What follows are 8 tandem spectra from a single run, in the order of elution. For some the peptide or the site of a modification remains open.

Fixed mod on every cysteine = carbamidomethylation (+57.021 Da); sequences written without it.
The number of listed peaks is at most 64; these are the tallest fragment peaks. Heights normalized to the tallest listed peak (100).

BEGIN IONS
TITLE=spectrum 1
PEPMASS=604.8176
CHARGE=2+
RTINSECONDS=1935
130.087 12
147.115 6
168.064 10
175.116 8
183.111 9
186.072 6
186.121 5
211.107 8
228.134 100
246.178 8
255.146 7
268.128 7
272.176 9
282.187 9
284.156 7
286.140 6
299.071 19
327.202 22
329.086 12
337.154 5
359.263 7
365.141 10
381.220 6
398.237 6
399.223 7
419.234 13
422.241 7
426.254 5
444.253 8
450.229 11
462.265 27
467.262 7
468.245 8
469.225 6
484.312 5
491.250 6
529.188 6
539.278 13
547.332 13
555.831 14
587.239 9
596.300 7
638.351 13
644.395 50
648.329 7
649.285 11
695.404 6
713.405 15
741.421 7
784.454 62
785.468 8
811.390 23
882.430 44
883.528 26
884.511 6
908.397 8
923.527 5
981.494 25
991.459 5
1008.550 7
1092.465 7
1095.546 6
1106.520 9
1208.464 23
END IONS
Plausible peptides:
#1 LNVAS[+79.9663]PSTLVK 99%
Calculated mass: 1207.6214 Da | Neutral mass: 1207.621 Da
Identified fragments: b2 = 228.134; y8-H3PO4 = 784.454; y6 = 644.395; y8 = 882.430; y9-H3PO4 = 883.528; y9 = 981.494; y7 = 811.390; b3 = 327.202; y7-H3PO4 = 713.405; precursor-H3PO4^2 = 555.831; y10-H2O^2 = 539.278; y1-NH3 = 130.087; b2-NH3 = 211.107; y2 = 246.178; internal PST-H2O = 268.128; b5-H3PO4 = 467.262; y3 = 359.263; precursor-NH3^2 = 596.300; internal PSTL = 399.223; y1 = 147.115; y10 = 1095.546; y9^2 = 491.250; b4 = 398.237; internal PST = 286.140

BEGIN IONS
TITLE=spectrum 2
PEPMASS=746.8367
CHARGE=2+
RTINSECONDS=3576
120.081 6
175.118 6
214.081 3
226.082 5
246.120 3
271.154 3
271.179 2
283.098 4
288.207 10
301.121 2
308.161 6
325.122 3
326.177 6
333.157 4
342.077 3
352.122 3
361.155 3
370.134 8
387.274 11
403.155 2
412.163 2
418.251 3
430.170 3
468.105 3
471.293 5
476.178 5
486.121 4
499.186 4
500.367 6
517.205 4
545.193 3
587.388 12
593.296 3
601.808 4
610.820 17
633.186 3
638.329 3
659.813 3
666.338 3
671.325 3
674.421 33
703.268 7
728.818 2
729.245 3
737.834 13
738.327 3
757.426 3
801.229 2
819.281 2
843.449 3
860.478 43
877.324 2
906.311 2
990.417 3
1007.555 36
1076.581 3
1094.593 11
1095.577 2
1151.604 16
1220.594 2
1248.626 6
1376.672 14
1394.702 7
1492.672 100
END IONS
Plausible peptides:
#1 SSS[+79.9663]GSFDASSIVLR 90%
#2 S[+79.9663]SSGSFDASSIVLR 5%
These differ only in where the modification sits.
Calculated mass: 1491.6607 Da | Neutral mass: 1491.659 Da
Identified fragments (first sequence): precursor = 1492.672; y8 = 860.478; y9 = 1007.555; y6 = 674.421; y12-H3PO4^2 = 610.820; y11 = 1151.604; precursor-H2O^2 = 737.834; y5 = 587.388; y3 = 387.274; y10 = 1094.593; y2 = 288.207; y1 = 175.118; Imm-F = 120.081; b5 = 486.121; y8-NH3 = 843.449; y10-H2O = 1076.581; b6 = 633.186; y12^2 = 659.813; b5-H2O = 468.105; precursor-NH3^2 = 738.327; b13-H3PO4 = 1220.594; y2-NH3 = 271.179

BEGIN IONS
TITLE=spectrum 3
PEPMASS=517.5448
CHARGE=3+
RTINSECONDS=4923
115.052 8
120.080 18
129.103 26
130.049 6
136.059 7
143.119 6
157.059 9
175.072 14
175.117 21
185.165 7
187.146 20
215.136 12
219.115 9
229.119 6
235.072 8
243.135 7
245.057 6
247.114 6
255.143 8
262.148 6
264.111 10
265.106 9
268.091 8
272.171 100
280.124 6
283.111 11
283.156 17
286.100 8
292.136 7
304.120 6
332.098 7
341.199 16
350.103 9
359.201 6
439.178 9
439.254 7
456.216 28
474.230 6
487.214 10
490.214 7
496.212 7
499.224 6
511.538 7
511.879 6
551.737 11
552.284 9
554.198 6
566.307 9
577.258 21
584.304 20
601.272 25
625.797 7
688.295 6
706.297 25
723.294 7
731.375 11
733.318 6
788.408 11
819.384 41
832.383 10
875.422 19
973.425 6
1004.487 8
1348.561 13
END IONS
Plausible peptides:
#1 DSM[+15.9949]VESGFKDS[+79.9663]PR 99%
Calculated mass: 1549.6120 Da | Neutral mass: 1549.613 Da
Identified fragments: y2 = 272.171; y4-H3PO4 = 456.216; y10^2 = 601.272; y1 = 175.117; y5-H3PO4 = 584.304; y8-H3PO4 = 875.422; Imm-F = 120.080; y3-H3PO4 = 341.199; a2 = 175.072; y11 = 1348.561; y7-H3PO4 = 788.408; y9^2 = 551.737; y6-H3PO4 = 731.375; y8^2 = 487.214; y3 = 439.178; y10-H3PO4^2 = 552.284; b3 = 350.103; y9-H3PO4 = 1004.487; y2-NH3 = 255.143; precursor-CH4SO^3 = 496.212; precursor-H2O^3 = 511.538; b3-H2O = 332.098; y11-H3PO4^2 = 625.797; b9-H2O^2 = 490.214; y8 = 973.425; internal VE = 229.119; b9^2 = 499.224; internal M[+15.9949]V = 247.114; precursor-NH3^3 = 511.879; y4 = 554.198

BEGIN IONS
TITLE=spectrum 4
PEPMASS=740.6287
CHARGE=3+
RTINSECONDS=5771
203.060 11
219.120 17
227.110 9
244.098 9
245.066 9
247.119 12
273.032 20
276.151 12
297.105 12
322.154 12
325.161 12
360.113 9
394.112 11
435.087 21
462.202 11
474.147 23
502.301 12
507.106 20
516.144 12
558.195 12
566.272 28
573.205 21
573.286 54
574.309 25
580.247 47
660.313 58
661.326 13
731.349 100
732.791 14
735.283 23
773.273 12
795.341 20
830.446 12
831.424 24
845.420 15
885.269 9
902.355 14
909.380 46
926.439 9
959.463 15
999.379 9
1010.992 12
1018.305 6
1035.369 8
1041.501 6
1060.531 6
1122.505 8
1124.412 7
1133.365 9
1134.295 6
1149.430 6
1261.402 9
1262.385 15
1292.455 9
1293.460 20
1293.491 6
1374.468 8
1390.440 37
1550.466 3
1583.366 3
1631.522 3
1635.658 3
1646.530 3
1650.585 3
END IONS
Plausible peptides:
#1 M[+15.9949]VGSAGSES[+79.9663]DDEEVASPEAEK 60%
#2 M[+15.9949]VGSAGS[+79.9663]ESDDEEVASPEAEK 25%
These differ only in where the modification sits.
Neutral mass: 2218.864 Da
Identified fragments (first sequence): y7 = 731.349; y6 = 660.313; y5 = 573.286; b13 = 1390.440; b8 = 735.283; a2 = 219.120; y9 = 959.463; y2 = 276.151; y6-NH3^2 = 322.154; b5 = 462.202; b12 = 1261.402; b13-H3PO4 = 1292.455

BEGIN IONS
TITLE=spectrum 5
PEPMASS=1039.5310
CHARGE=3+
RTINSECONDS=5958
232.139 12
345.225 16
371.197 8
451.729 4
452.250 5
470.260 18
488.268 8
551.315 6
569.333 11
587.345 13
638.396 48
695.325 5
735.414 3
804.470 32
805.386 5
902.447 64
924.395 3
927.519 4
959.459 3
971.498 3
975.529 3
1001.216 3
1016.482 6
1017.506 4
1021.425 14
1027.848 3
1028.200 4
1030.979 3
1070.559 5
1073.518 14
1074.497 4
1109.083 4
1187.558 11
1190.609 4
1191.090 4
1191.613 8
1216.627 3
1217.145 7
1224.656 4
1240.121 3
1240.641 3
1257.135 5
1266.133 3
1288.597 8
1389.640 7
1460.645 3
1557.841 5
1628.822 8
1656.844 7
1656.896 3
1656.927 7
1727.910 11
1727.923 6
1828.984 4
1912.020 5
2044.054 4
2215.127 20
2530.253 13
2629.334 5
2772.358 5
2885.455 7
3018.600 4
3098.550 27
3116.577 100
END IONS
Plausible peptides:
#1 SSLTVVPSRPSIEGFVATTNGNPS[+79.9663]PPVLGR 99%
Calculated mass: 3115.5703 Da | Neutral mass: 3115.571 Da
Identified fragments: precursor = 3116.577; y8 = 902.447; y6 = 638.396; y8-H3PO4 = 804.470; b22 = 2215.127; b5-H2O = 470.260; y3 = 345.225; y10 = 1073.518; y24 = 2530.253; b6 = 587.345; y2 = 232.139; b6-H2O = 569.333; y11 = 1187.558; b4-H2O = 371.197; y12 = 1288.597; b5 = 488.268; y13 = 1389.640; b28 = 2885.455; b17 = 1727.923; y9 = 1016.482; b27 = 2772.358; b19-H2O = 1912.020; y7 = 805.386; b15 = 1557.841; y25 = 2629.334; y24-NH3^2 = 1257.135; y13^2 = 695.325; b24-H3PO4^2 = 1191.090; b9 = 927.519; b18 = 1828.984; y8^2 = 451.729; y12-H3PO4 = 1190.609; b20 = 2044.054; b24^2 = 1240.121; y24-H3PO4^2 = 1216.627; y10-H3PO4 = 975.529; b16 = 1656.896

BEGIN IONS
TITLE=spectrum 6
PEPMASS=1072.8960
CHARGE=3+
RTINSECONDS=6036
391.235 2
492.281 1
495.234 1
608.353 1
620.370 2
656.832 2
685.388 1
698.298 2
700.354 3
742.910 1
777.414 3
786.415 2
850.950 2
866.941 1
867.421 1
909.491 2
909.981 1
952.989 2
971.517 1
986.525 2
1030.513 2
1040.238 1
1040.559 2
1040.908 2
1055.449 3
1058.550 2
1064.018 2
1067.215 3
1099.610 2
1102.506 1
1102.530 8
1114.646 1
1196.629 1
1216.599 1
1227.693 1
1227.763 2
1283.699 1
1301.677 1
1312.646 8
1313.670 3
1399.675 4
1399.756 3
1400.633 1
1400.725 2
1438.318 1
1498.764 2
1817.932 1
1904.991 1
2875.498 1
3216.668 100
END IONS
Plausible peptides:
#1 KPPPVTPPTQAIAADSFVSPLPGIHSISS[+79.9663]PK 60%
#2 KPPPVTPPTQAIAADSFVSPLPGIHSIS[+79.9663]SPK 15%
#3 KPPPVTPPTQAIAADSFVSPLPGIHS[+79.9663]ISSPK 15%
These differ only in where the modification sits.
Neutral mass: 3215.666 Da
Identified fragments (first sequence): precursor = 3216.668; y12 = 1312.646; y10 = 1102.530; y13 = 1399.675; precursor-NH3^3 = 1067.215; y13^2 = 700.354; b16-H2O^2 = 777.414; y14 = 1498.764; y6 = 698.298; b18^2 = 909.491; b16^2 = 786.415; y12^2 = 656.832; b6 = 620.370; b17-H2O^2 = 850.950; b19^2 = 952.989; b12 = 1227.693; precursor-H3PO4^3 = 1040.238; y16^2 = 866.941; b11 = 1114.646; b14^2 = 685.388; b29-H3PO4 = 2875.498; b18 = 1817.932; b19 = 1904.991; internal PPPVT = 492.281; b15^2 = 742.910

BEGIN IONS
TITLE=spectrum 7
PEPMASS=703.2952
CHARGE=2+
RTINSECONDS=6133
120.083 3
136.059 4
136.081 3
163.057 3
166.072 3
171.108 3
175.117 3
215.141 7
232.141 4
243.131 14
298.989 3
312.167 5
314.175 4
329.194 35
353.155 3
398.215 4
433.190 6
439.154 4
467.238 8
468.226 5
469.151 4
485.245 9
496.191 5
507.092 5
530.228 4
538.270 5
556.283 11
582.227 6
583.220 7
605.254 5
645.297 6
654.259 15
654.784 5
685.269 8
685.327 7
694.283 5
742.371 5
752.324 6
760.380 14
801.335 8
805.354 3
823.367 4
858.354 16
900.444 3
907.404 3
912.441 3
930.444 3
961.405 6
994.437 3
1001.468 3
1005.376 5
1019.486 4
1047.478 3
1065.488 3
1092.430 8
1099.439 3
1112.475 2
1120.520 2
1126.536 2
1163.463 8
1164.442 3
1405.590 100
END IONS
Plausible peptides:
#1 LEASM[+15.9949]GFASS[+79.9663]PGR 99%
Calculated mass: 1404.5745 Da | Neutral mass: 1404.576 Da
Identified fragments: y3 = 329.194; y8 = 858.354; y6 = 654.259; b2 = 243.131; y8-H3PO4 = 760.380; y6-H3PO4 = 556.283; y5-H3PO4 = 485.245; y7 = 801.335; y11 = 1163.463; y10 = 1092.430; a2 = 215.141; y5 = 583.220; b7 = 752.324; y11^2 = 582.227; y4 = 496.191; y3-NH3 = 312.167; b6 = 605.254; precursor-H2O^2 = 694.283; y9 = 1005.376; y4-H3PO4 = 398.215; b8 = 823.367; y2 = 232.141; b3 = 314.175; b5-H2O = 530.228; y1 = 175.117; y11-H3PO4 = 1065.488; y10-H3PO4 = 994.437; Imm-F = 120.083; b8-H2O = 805.354; y9-H3PO4 = 907.404

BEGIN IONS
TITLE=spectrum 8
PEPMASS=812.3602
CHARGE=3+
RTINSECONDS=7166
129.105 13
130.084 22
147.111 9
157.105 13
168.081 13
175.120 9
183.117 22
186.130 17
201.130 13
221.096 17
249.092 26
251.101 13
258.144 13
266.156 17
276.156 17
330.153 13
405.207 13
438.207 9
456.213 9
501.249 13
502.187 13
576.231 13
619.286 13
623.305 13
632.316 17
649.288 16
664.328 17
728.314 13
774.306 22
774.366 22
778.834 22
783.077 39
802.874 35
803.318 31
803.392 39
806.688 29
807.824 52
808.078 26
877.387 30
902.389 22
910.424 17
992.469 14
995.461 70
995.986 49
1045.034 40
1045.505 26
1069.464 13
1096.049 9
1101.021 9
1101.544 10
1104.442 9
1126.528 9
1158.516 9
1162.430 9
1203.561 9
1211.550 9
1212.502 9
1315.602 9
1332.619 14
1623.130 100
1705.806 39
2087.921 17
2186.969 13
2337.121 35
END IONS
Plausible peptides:
#1 M[+15.9949]TVGNLTGSQSPNENYES[+79.9663]VRR 85%
#2 M[+15.9949]TVGNLTGSQS[+79.9663]PNENYESVRR 5%
These differ only in where the modification sits.
Calculated mass: 2434.0584 Da | Neutral mass: 2434.059 Da
Identified fragments (first sequence): y15-H3PO4 = 1705.806; y14-H3PO4^2 = 802.874; precursor-NH3^3 = 806.688; b2 = 249.092; y13-H3PO4^2 = 774.366; y15^2 = 902.389; a2 = 221.096; b6 = 632.316; y18 = 2087.921; internal TVG = 258.144; b3-H2O = 330.153; y10-H3PO4^2 = 623.305; y1 = 175.120

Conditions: Proteolysis was carried out with trypsin. The mass spectrometer was TripleTOF 5600.